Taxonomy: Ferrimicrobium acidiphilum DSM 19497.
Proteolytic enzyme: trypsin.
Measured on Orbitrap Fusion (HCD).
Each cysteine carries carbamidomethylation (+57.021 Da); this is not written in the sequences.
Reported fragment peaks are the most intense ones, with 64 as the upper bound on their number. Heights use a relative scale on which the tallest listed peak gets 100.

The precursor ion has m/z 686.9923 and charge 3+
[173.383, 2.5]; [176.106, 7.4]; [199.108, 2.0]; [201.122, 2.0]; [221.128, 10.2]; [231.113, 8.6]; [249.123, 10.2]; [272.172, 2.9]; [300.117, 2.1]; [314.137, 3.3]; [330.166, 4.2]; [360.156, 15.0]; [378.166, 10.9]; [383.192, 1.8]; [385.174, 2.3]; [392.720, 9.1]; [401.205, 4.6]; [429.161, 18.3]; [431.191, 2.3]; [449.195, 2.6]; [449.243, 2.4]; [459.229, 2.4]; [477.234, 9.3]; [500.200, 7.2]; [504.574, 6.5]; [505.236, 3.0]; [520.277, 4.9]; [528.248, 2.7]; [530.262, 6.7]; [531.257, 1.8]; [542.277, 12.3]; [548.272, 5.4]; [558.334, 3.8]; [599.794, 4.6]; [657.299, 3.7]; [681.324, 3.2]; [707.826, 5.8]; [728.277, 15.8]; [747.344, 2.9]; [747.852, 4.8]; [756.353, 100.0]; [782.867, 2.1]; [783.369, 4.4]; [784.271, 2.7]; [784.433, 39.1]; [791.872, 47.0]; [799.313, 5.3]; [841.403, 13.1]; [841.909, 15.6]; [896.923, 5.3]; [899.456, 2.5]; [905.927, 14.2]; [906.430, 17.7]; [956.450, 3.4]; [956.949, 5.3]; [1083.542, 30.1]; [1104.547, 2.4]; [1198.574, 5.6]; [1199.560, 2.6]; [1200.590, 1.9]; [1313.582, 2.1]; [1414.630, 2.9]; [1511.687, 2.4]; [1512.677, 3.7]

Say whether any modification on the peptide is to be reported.
No, nothing to report.

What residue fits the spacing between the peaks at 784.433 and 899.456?
Here the gap is 115.023, a match for aspartate (D) with its residue mass of 115.027.

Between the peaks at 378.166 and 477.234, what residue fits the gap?
The difference is 99.068, which corresponds to valine (V), residue mass 99.068.

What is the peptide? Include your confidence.
#1 FTEVAPTDDPSDPEGTKPR (prob. 99%)

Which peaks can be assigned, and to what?
199.108 (PT internal), 221.128 (a2), 231.113 (b2-18), 249.123 (b2), 272.172 (y2), 300.117 (DPS internal), 314.137 (PTD internal), 330.166 (TEV internal), 360.156 (b3-18), 378.166 (b3), 385.174 (APTD internal), 392.720 (y7^2+), 401.205 (TEVA internal), 429.161 (PTDD internal), 449.243 (a4), 459.229 (b4-18), 477.234 (b4), 520.277 (a5), 530.262 (b5-18), 542.277 (y10^2+), 548.272 (b5), 558.334 (y5), 599.794 (y11^2+), 657.299 (y12^2+), 681.324 (precursor-17^3+), 707.826 (y13^2+), 747.344 (y14-18^2+), 747.852 (y14-18^2+ M+1), 756.353 (y14^2+), 782.867 (y15-18^2+), 784.433 (y7), 791.872 (y15^2+), 841.403 (y16^2+), 841.909 (y16^2+ M+1), 896.923 (y17-18^2+), 899.456 (y8), 905.927 (y17^2+), 906.430 (y17^2+ M+1), 956.450 (y18^2+), 956.949 (y18^2+ M+1), 1083.542 (y10), 1198.574 (y11), 1313.582 (y12), 1414.630 (y13), 1511.687 (y14), 1512.677 (y14 M+1)

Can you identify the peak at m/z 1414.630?
The annotation at m/z 1414.630 is y13, which stands for the last 13 residues (TDDPSDPEGTKPR), charge 1+.

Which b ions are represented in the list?
b2, b3, b4 and b5.

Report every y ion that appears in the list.
y2, y5, y7, y8, y10, y11, y12, y13, y14, y15, y16, y17 and y18.

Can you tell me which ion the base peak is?
m/z 756.353 = y14^2+; the last 14 residues (PTDDPSDPEGTKPR), charge 2+.